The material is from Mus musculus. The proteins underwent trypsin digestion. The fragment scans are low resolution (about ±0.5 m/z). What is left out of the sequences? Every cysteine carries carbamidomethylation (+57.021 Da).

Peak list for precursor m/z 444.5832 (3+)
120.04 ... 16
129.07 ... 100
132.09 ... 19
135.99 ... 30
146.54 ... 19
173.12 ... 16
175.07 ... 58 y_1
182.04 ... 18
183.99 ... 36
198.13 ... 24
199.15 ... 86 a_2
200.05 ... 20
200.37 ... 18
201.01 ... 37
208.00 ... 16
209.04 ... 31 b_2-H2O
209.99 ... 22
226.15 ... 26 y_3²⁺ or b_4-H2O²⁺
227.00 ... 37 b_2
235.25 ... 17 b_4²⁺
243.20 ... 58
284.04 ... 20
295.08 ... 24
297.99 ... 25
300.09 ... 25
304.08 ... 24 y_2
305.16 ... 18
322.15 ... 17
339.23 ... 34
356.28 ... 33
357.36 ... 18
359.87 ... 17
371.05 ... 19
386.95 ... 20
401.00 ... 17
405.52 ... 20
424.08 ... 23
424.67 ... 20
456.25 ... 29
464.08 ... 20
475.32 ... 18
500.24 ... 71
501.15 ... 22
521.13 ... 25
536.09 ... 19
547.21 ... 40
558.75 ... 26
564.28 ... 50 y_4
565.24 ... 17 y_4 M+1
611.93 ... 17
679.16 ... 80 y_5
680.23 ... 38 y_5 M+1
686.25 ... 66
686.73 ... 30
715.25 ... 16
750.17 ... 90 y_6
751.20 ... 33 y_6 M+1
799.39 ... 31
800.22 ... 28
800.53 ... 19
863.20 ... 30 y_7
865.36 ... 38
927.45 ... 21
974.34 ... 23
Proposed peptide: LLNKLADLM(ox)ER
Posterior probability: 99%
Formula: C57H102N16O18S; Error: -0.1 ppm; Share of listed intensity explained: 31%; Bond coverage: 7 of 10; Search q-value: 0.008; Precursor neutral mass: 1330.728 Da; Order taken from the database: N3-K4, L8-M9